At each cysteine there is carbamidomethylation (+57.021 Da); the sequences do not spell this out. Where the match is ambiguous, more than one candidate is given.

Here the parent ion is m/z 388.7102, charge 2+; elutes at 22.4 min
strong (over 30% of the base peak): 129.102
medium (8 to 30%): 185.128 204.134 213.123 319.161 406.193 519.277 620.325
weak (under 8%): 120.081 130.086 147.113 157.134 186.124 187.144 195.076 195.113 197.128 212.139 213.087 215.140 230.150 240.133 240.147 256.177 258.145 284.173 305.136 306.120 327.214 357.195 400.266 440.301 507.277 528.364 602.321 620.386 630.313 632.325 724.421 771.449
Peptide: KETVDGK
Conf.: 95%
Mods: none | Chemical formula: C32H57N9O13 | Theoretical neutral mass: 775.4076 Da | Precursor mass error: -2.2 ppm | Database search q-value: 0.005 | Protein match: Septin-7 isoform X1 (LOC113496464, A0A7E5VT68) | Organism: Trichoplusia ni | Observed mass: 775.406 Da | Termini: one end was not made by the enzyme
Assignments:
129.102  y1-H2O
130.086  y1-NH3
147.113  y1
186.124  y2-H2O
204.134  y2
230.150  a2
240.133  b2-H2O
258.145  b2
319.161  y3
519.277  y5
630.313  b6

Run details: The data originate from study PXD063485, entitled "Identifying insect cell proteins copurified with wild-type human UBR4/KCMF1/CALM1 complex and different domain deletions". Organism: Trichoplusia ni. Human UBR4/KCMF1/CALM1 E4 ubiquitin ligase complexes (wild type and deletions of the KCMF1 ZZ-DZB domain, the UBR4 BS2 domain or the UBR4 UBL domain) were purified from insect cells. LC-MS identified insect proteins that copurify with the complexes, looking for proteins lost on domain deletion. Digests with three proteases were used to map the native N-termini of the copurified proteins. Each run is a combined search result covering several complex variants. The peptides come from proteins digested with trypsin. Recorded with HCD fragmentation (instrument: Orbitrap Exploris 480).